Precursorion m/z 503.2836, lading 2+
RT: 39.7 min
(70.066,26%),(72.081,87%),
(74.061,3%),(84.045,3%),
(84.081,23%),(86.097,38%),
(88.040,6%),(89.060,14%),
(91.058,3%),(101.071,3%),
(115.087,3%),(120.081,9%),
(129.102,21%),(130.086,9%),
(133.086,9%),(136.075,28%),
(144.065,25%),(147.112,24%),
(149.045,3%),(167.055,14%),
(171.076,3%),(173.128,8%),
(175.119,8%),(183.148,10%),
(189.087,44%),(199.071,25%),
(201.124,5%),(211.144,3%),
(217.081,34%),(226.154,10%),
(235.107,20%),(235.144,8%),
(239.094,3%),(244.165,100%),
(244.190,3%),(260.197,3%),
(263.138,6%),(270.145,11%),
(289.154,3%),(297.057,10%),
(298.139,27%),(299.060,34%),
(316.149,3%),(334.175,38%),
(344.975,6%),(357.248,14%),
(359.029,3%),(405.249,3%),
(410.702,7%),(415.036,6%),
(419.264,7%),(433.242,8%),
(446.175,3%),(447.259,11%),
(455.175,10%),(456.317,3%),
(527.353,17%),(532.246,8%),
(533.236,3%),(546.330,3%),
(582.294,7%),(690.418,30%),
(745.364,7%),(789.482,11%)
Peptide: DTVYAVIPK, confident
Modifications: none
Calculated monoisotopic mass: 1004.5542 Da
Matched intensity: 75%
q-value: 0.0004
Source protein: ATP synthase mitochondrial F1 complex assembly factor 1 (Atpaf1, Q811I0)
Location: 169-177
Organism: Mus musculus
Residues whose order the peaks leave open: D1-T2
Fragment annotation: 70.07: Imm-P; 72.08: Imm-V; 74.06: Imm-T; 84.08: Imm-K-NH3; 86.10: Imm-L/I; 88.04: a1; 129.10: y1-H2O; 130.09: y1-NH3; 136.08: Imm-Y; 147.11: y1; 173.13: int(TV-CO); 183.15: int(IP-CO); 189.09: a2; 199.07: b2-H2O; 201.12: int(TV); 211.14: int(IP); 217.08: b2; 226.15: y2-H2O; 235.11: int(YA); 235.14: int(VY-CO); 244.17: y2; 263.14: int(VY); 298.14: b3-H2O; 316.15: b3; 334.18: int(VYA); 357.25: y3; 433.24: int(VYAV); 447.26: int(YAVI); 456.32: y4; 527.35: y5; 690.42: y6; 789.48: y7

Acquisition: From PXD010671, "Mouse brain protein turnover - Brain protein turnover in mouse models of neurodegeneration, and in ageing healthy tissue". The sample was prepared from Mus musculus. Sample conditions: medium: heavy lysine (13C6-lysine) diet. Digestion of the proteins employed trypsin. The mass spectrometer used was Q Exactive, with HCD as the fragmentation method.